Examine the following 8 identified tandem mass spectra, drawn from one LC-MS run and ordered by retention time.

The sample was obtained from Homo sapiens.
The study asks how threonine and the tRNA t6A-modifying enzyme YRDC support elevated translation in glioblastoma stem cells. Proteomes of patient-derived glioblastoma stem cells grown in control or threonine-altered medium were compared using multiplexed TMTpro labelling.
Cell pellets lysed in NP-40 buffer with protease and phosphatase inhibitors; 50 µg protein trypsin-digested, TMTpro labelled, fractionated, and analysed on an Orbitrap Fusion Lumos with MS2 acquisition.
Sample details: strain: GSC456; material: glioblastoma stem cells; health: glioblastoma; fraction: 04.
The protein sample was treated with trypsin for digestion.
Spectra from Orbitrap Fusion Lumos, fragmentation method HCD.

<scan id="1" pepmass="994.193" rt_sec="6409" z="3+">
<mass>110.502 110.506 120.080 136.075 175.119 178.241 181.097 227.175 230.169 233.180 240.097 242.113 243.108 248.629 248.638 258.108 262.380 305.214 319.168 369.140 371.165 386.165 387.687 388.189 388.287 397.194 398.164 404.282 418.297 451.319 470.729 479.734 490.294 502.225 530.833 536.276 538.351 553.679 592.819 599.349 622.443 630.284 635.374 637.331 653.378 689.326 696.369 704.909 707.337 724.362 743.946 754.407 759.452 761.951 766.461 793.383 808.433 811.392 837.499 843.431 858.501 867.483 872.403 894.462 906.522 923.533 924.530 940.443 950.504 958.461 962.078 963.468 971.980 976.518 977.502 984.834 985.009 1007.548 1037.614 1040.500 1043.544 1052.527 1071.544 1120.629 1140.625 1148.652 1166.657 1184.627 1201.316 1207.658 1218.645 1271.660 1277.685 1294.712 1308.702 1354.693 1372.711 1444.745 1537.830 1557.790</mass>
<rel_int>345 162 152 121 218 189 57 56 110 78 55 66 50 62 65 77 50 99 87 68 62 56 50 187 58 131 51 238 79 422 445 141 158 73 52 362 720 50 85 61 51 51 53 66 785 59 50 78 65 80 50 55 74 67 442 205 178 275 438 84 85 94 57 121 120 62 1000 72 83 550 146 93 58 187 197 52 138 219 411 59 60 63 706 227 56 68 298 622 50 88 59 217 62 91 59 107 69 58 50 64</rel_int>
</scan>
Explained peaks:
* 451.319 = y1 +K[TMTpro]
* 538.351 = y2 +S
* 653.378 = y3 +D
* 766.461 = y4 +L
* 837.499 = y5 +A
* 924.530 = y6 +S
* 1037.614 = y7 +I
* 1166.657 = y8 +E
* 1294.712 = y9 +Q
* 490.294 = b2 +[TMTpro]-GQ
* 637.331 = b3 +M[Oxidation]
* 724.362 = b4 +S
* 811.392 = b5 +S
* 958.461 = b6 +F
* 1071.544 = b7 +L
* 1184.627 = b8 +L
* 1271.660 = b9 +S
* 1372.711 = b10 +T
* 1557.790 = b12 +AN
* 906.522 = y6-H2O
* 1148.652 = y8-H2O
* 1277.685 = y9-NH3
* 707.337 = b4-NH3
* 793.383 = b5-H2O
* 894.462 = b6-CH4SO
* 940.443 = b6-H2O
* 1007.548 = b7-CH4SO
* 1120.629 = b8-CH4SO
* 1207.658 = b9-CH4SO
* 1308.702 = b10-CH4SO
* 1354.693 = b10-H2O
* 696.369 = a4
* 1043.544 = a7
* 227.175 = int LL
* 240.097 = int QE-H2O
* 243.108 = int NQ
* 258.108 = int QE
* 371.165 = int NQQ
* 386.165 = int QQE
* 120.080 = Imm-F
* 305.214 = tag ion
Top hit: [TMTpro]-GQM[Oxidation]SSFLLSTANQQEISALDSK[TMTpro] as its M+1 isotope [0.99]
Monoisotopic mass: 2978.5516 Da | Intensity explained: 61% | Neutral mass: 2979.557 Da (M+1 peak)

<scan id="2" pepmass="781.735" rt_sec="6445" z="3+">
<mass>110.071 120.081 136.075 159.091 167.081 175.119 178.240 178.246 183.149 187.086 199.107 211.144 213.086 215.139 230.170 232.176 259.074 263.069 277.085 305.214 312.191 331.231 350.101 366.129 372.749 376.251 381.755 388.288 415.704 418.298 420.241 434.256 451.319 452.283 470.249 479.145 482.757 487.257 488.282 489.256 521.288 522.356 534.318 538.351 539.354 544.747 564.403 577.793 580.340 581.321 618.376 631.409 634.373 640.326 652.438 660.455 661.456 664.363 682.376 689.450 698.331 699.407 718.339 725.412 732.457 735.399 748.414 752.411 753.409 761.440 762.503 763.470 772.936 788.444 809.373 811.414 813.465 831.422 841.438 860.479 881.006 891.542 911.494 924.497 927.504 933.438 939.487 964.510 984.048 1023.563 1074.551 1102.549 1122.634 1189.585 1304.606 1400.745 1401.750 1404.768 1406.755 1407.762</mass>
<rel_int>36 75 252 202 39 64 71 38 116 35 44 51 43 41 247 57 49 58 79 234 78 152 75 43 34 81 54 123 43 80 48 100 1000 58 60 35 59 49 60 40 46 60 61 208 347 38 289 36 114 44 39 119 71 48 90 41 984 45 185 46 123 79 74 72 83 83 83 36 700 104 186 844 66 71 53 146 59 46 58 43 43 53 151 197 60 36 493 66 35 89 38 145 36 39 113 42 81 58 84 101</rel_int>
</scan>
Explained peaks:
* 451.319 = y1 +K[TMTpro]
* 564.403 = y2 +L
* 661.456 = y3 +P
* 331.231 = y3 2+
* 762.503 = y4 +T
* 381.755 = y4 2+
* 891.542 = y5 +E
* 434.256 = b1 +[TMTpro]-E
* 581.321 = b2 +F
* 682.376 = b3 +T
* 753.409 = b4 +A
* 939.487 = b5 +W
* 1102.549 = b6 +Y
* 1189.585 = b7 +S
* 1304.606 = b8 +D
* 372.749 = y4-H2O 2+
* 664.363 = b3-H2O
* 735.399 = b4-H2O
* 725.412 = a4
* 911.494 = a5
* 1074.551 = a6
* 183.149 = int PL-CO
* 199.107 = int TP
* 211.144 = int PL
* 259.074 = int M[Oxidation]E-H2O
* 263.069 = int DM[Oxidation]
* 277.085 = int M[Oxidation]E
* 312.191 = int TPL
* 350.101 = int SDM[Oxidation]
* 366.129 = int YSD
* 479.145 = int SDM[Oxidation]E
* 120.081 = Imm-F
* 136.075 = Imm-Y
* 159.091 = Imm-W
* 305.214 = tag ion
Top hit: [TMTpro]-EFTAWYSDM[Oxidation]ETPLK[TMTpro] as its M+1 isotope [0.99]
Monoisotopic mass: 2341.1797 Da | Intensity explained: 53% | Neutral mass: 2342.183 Da (M+1 peak)

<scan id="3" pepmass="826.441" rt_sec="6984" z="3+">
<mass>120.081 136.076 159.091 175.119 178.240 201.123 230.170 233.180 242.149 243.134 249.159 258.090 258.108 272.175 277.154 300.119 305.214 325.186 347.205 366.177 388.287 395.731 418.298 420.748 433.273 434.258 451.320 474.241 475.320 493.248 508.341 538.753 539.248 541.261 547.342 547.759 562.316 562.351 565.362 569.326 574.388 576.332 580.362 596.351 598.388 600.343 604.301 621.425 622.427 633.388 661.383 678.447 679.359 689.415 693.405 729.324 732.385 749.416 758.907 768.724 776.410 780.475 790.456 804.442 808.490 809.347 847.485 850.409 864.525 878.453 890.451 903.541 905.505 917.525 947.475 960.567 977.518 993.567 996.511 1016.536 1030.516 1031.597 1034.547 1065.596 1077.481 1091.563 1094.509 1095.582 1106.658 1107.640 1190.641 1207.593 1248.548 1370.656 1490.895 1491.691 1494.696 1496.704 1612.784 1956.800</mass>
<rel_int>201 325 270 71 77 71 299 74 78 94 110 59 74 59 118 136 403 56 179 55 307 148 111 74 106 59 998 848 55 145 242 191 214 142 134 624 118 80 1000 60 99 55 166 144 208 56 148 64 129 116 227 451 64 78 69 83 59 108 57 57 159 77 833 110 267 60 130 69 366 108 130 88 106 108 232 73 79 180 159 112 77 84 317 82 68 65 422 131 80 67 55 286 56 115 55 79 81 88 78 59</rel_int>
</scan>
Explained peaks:
* 451.320 = y1 +K[TMTpro]
* 565.362 = y2 +N
* 678.447 = y3 +I
* 864.525 = y4 +W
* 993.567 = y5 +E
* 1106.658 = y6 +L
* 433.273 = b1 +[TMTpro]-Q
* 562.316 = b2 +E
* 661.383 = b3 +V
* 776.410 = b4 +D
* 890.451 = b5 +N
* 947.475 = b6 +G
* 1094.509 = b7 +M[Oxidation]
* 1207.593 = b8 +L
* 1370.656 = b9 +Y
* 1612.784 = b11 +LE
* 1030.516 = b7-CH4SO
* 1077.481 = b7-NH3
* 633.388 = a3
* 136.076 = Imm-Y
* 159.091 = Imm-W
* 305.214 = tag ion
Top hit: [TMTpro]-QEVDNGM[Oxidation]LYLEWINK[TMTpro] as its M+1 isotope [0.99]
Monoisotopic mass: 2475.2965 Da | Intensity explained: 37% | Neutral mass: 2476.301 Da (M+1 peak)

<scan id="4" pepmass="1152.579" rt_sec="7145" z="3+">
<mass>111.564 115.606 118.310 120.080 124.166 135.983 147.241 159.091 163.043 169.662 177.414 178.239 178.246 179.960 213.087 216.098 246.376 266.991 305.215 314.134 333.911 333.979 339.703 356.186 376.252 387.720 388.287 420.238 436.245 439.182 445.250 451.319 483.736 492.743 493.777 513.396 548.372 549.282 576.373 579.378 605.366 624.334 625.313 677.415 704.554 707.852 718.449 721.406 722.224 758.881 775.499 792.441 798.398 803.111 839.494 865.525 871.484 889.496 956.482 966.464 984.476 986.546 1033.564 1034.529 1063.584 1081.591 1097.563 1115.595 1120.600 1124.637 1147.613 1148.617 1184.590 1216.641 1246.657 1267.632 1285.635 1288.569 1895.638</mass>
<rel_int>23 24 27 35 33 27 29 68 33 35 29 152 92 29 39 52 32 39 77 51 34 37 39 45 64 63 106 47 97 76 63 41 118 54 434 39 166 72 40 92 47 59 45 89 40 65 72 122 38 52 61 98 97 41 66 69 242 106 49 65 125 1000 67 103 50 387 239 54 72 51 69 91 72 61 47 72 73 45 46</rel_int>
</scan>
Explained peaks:
* 548.372 = y2 +K[TMTpro]P
* 677.415 = y3 +E
* 792.441 = y4 +D
* 889.496 = y5 +P
* 445.250 = y5 2+
* 986.546 = y6 +P
* 493.777 = y6 2+
* 1115.595 = y7 +E
* 1216.641 = y8 +T
* 624.334 = b3 +[TMTpro]-TAM[Oxidation]
* 798.398 = b5 +SS
* 984.476 = b6 +W
* 1097.563 = b7 +L
* 1184.590 = b8 +S
* 1285.635 = b9 +T
* 387.720 = y4-H2O 2+
* 871.484 = y5-H2O
* 436.245 = y5-H2O 2+
* 966.464 = b6-H2O
* 1033.564 = b7-CH4SO
* 1120.600 = b8-CH4SO
* 1267.632 = b9-H2O
* 956.482 = a6
* 213.087 = int PD
* 216.098 = int SQ
* 439.182 = int EPPD
* 120.080 = Imm-F
* 159.091 = Imm-W
* 305.215 = tag ion
Top hit: [TMTpro]-TAM[Oxidation]SSWLSTFTTSTSQSLTEPPDEK[TMTpro]P as its M+2 isotope [0.95]
Monoisotopic mass: 3452.7154 Da | Intensity explained: 55% | Neutral mass: 3454.715 Da (M+2 peak)

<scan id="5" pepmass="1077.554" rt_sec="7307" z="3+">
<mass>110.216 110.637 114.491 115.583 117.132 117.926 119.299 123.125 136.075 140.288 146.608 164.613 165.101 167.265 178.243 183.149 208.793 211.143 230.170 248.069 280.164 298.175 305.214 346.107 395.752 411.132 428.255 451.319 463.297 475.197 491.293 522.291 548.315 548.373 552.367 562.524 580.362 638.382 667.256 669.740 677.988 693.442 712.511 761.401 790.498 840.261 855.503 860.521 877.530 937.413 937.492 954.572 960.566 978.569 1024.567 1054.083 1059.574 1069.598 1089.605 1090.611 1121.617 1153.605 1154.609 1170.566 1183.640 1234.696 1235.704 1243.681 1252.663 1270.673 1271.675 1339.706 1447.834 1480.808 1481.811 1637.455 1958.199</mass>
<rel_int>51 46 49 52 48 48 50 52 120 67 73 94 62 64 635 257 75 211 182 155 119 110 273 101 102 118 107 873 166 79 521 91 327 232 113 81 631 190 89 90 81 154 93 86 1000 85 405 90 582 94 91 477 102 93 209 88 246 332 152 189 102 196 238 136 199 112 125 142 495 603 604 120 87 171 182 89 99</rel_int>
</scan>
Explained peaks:
* 451.319 = y1 +K[TMTpro]
* 580.362 = y2 +E
* 693.442 = y3 +I
* 790.498 = y4 +P
* 395.752 = y4 2+
* 877.530 = y5 +S
* 1024.567 = y6 +M[Oxidation]
* 1153.605 = y7 +E
* 1339.706 = y9 +SV
* 491.293 = b1 +[TMTpro]-W
* 548.315 = b2 +G
* 855.503 = b5 +PPL
* 954.572 = b6 +V
* 1069.598 = b7 +D
* 1183.640 = b9 +GG
* 1270.673 = b10 +S
* 1480.808 = b12 +PI
* 960.566 = y6-CH4SO
* 1089.605 = y7-CH4SO
* 463.297 = a1
* 183.149 = int PL-CO
* 211.143 = int PL
* 248.069 = int SC[Carbamidomethyl]
* 280.164 = int SPI-H2O
* 298.175 = int SPI
* 411.132 = int SC[Carbamidomethyl]Y
* 522.291 = int PPLVD
* 136.075 = Imm-Y
* 305.214 = tag ion
* 1090.611 = y7-CH4SO iso1
* 1154.609 = y7 iso1
* 1271.675 = b10 iso1
* 1481.811 = b12 iso1
Top hit: [TMTpro]-WGPPLVDGGSPISC[Carbamidomethyl]YSVEM[Oxidation]SPIEK[TMTpro] as its M+1 isotope [0.99]
Monoisotopic mass: 3228.6332 Da | Intensity explained: 66% | Neutral mass: 3229.640 Da (M+1 peak)

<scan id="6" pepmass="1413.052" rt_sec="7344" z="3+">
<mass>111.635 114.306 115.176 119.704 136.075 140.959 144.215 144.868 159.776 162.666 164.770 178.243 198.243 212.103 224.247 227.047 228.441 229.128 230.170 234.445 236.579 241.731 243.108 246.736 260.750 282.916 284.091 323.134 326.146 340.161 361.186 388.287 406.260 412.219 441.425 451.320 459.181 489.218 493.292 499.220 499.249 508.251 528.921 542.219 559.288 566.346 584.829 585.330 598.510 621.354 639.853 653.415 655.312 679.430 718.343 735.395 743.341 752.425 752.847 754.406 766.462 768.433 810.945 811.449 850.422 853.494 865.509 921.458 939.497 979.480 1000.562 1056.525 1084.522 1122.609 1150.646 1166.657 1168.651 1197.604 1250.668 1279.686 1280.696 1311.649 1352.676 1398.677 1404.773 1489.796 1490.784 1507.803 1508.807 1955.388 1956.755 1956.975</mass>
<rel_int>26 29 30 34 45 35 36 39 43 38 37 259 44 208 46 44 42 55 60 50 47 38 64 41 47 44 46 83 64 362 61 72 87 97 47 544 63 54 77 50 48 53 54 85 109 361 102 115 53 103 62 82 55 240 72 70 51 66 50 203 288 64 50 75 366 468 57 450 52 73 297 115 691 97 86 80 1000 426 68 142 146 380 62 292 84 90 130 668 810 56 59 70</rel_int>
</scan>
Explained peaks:
* 451.320 = y1 +K[TMTpro]
* 566.346 = y2 +D
* 679.430 = y3 +I
* 766.462 = y4 +S
* 853.494 = y5 +S
* 1000.562 = y6 +F
* 1168.651 = y8 +PA
* 584.829 = y8 2+
* 1507.803 = y11 +PNQ
* 754.406 = y11 2+
* 810.945 = y12 2+ +L
* 406.260 = b1 +[TMTpro]-T
* 493.292 = b2 +S
* 621.354 = b3 +Q
* 735.395 = b4 +N
* 850.422 = b5 +D
* 921.458 = b6 +A
* 1084.522 = b7 +Y
* 1197.604 = b8 +L
* 1311.649 = b9 +N
* 1398.677 = b10 +S
* 1956.975 = b15
* 1150.646 = y8-H2O
* 1279.686 = y9-NH3
* 639.853 = y9-H2O 2+
* 1489.796 = y11-H2O
* 1490.784 = y11-NH3
* 1056.525 = a7
* 212.103 = int PN
* 243.108 = int QN
* 340.161 = int PNQ
* 361.186 = int NFV
* 412.219 = int LNSP
* 459.181 = int TDNQ
* 508.251 = int PNQPA
* 559.288 = int PSLNF
* 136.075 = Imm-Y
* 585.330 = y8 2+ iso1
* 811.449 = y12 2+ iso1
* 1280.696 = y9-NH3 iso1
* 1508.807 = y11 iso1
Top hit: [TMTpro]-TSQNDAYLNSPSLNFVTDNQTLPNQPAFSSIDK[TMTpro] as its M+2 isotope [0.95]
Monoisotopic mass: 4234.1315 Da | Intensity explained: 77% | Neutral mass: 4236.134 Da (M+2 peak)

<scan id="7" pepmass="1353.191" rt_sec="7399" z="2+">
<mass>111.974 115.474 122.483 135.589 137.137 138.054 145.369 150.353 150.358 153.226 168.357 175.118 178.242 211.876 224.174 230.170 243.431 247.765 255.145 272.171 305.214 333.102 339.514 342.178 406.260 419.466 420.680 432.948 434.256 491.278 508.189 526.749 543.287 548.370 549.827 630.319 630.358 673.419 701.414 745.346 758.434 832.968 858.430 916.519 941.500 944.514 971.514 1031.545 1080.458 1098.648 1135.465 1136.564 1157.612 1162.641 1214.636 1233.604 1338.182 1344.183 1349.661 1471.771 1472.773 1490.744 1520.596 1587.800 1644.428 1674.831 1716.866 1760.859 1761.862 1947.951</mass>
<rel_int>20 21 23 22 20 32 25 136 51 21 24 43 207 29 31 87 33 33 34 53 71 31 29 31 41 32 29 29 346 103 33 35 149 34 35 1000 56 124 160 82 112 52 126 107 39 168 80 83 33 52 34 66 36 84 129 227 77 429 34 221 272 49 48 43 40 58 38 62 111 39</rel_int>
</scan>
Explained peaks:
* 175.118 = y1 +R
* 272.171 = y2 +P
* 543.287 = y5 +PSS
* 630.319 = y6 +S
* 745.346 = y7 +D
* 858.430 = y8 +L
* 971.514 = y9 +L
* 1157.612 = y11 +SV
* 1214.636 = y12 +G
* 1471.771 = y15 +GSL
* 1760.859 = y18 +SSD
* 434.256 = b1 +[TMTpro]-E
* 491.278 = b2 +G
* 701.414 = b4 +PL
* 758.434 = b5 +G
* 944.514 = b6 +W
* 1031.545 = b7 +S
* 1233.604 = b9 +SD
* 1490.744 = b12 +GSL
* 255.145 = y2-NH3
* 342.178 = y3-NH3
* 406.260 = a1
* 673.419 = a4
* 916.519 = a6
* 1344.183 = precursor-NH3 2+
* 305.214 = tag ion
* 1472.773 = y15 iso1
* 1761.862 = y18 iso1
Top hit: [TMTpro]-EGPLGWSSDGSLGSVLLDSPSSPR as its M+1 isotope [0.99]
Monoisotopic mass: 2703.3676 Da | Intensity explained: 70% | Neutral mass: 2704.367 Da (M+1 peak)

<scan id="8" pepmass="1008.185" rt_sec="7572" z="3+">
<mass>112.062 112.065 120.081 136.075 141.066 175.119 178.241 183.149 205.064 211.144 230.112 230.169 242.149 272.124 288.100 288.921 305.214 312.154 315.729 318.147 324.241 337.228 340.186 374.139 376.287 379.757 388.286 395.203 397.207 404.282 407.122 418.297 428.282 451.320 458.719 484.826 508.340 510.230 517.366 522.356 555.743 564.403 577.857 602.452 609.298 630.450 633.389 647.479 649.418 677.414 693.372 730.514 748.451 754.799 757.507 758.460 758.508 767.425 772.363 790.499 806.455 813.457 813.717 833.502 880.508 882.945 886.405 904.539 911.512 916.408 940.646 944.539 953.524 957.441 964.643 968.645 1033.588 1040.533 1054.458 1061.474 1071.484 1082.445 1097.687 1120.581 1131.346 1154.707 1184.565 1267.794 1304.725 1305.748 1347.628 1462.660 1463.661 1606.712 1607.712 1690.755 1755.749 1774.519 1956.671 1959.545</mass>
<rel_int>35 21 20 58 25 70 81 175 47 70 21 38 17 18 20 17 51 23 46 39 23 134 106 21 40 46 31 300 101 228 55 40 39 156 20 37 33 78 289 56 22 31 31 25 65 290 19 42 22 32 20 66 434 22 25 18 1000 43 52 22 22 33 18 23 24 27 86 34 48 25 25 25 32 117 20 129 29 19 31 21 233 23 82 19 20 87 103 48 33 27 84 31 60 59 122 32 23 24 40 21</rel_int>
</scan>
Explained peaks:
* 175.119 = y1 +R
* 395.203 = y3 +GY
* 510.230 = y4 +D
* 609.298 = y5 +V
* 772.363 = y6 +Y
* 886.405 = y7 +N
* 957.441 = y8 +A
* 1071.484 = y9 +N
* 1184.565 = y10 +I
* 1347.628 = y11 +Y
* 1462.660 = y12 +D
* 1606.712 = y14 +GS
* 404.282 = b1 +[TMTpro]-V
* 517.366 = b2 +I
* 630.450 = b3 +L
* 758.508 = b4 +Q
* 968.645 = b6 +PI
* 1097.687 = b7 +E
* 1154.707 = b8 +G
* 1267.794 = b9 +I
* 1054.458 = y9-NH3
* 376.287 = a1
* 602.452 = a3
* 730.514 = a4
* 940.646 = a6
* 183.149 = int PI-CO
* 205.064 = int M[Oxidation]G
* 211.144 = int PI
* 242.149 = int LQ
* 272.124 = int VDG
* 318.147 = int GIM[Oxidation]
* 340.186 = int PIE
* 397.207 = int PIEG
* 407.122 = int M[Oxidation]GSD
* 136.075 = Imm-Y
* 305.214 = tag ion
* 1463.661 = y12 iso1
* 1607.712 = y14 iso1
Top hit: [TMTpro]-VILQPIEGIM[Oxidation]GSDYINANYVDGYR as its M+2 isotope [0.99]
Monoisotopic mass: 3019.5286 Da | Intensity explained: 65% | Neutral mass: 3021.533 Da (M+2 peak)